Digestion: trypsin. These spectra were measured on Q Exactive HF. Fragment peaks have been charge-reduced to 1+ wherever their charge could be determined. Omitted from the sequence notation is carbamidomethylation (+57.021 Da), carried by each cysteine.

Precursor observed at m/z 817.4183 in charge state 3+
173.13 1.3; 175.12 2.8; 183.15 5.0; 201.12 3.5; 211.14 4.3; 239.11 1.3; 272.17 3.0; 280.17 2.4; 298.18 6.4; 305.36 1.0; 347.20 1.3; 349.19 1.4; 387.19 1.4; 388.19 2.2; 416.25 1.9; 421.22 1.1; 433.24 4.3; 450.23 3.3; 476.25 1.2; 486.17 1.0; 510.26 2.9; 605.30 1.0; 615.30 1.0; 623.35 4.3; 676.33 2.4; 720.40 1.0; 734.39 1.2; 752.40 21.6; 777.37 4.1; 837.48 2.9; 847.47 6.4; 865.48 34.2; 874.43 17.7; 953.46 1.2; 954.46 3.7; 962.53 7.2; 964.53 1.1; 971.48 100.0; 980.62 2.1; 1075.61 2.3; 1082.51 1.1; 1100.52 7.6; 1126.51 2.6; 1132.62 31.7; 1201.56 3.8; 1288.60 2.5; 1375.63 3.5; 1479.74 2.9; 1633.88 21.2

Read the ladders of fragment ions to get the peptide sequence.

The neutral mass calculated from the precursor m/z 817.4183 and charge 3+ is 2449.233 Da.

From the C-terminus, the y series, with water plus one proton (19.018) as its origin:
y1 175.12: +156.10 = R
y3 347.20: +172.08 = possibly A + T (order not shown)
y4 476.25: +129.05 = E
y6 676.33: +200.08 = possibly A + E (order not shown)
y7 777.37: +101.04 = T
y8 874.43: +97.06 = P
y9 971.48: +97.05 = P
y10 1100.52: +129.04 = E
y11 1201.56: +101.04 = T
y12 1288.60: +87.04 = S
y13 1375.63: +87.03 = S
Spacing between the final y ion and MH+: 1074.61 = an unresolved gap

b-ion series, N-terminus onward, starting at 1.007 (a proton):
b2 239.11: +238.10 = possibly H + T (order not shown)
b(n) 510.26: +271.15 = an unresolved gap
b(n) 623.35: +113.09 = L/I
b(n) 752.40: +129.05 = E
b(n) 865.48: +113.08 = L/I
b(n) 962.53: +97.05 = P
b(n) 1075.61: +113.08 = L/I

These singly charged ions give only part of the sequence: <238.10><271.15>LELPLSSTEPPT<200.08>E<172.08>R. Mass does not tell L from I, so L stands for either.

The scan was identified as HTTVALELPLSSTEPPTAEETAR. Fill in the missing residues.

The gap of 238.10 is HT, calculated 238.107.
The gap of 271.15 is TVA, calculated 271.153.
The gap of 200.08 is AE, calculated 200.080.
The gap of 172.08 is TA, calculated 172.085.
Total: 2449.234 Da calculated, 2449.233 Da from the precursor.

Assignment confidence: high, 99%
Annotation: 971.48 = y9 | 865.48 = b8 | 752.40 = b7 | 874.43 = y8 | 1100.52 = y10 | 962.53 = b9 | 847.47 = b8-18 | 298.18 = internal PLS | 183.15 = internal LP-28 | 211.14 = internal LP | 433.24 = b8^2 | 623.35 = b6 | 777.37 = y7 | 1201.56 = y11 | 954.46 = y9-17 | 1375.63 = y13 | 201.12 = internal TV | 510.26 = b5 | 837.48 = a8 | 175.12 = y1 | 1288.60 = y12 | 676.33 = y6 | 280.17 = internal PLS-18 | 1075.61 = b10 | 173.13 = internal TV-28 | 239.11 = b2 | 347.20 = y3 | 734.39 = b7-18 | 953.46 = y9-18 | 476.25 = y4 | 421.22 = b4-18 | 1082.51 = y10-18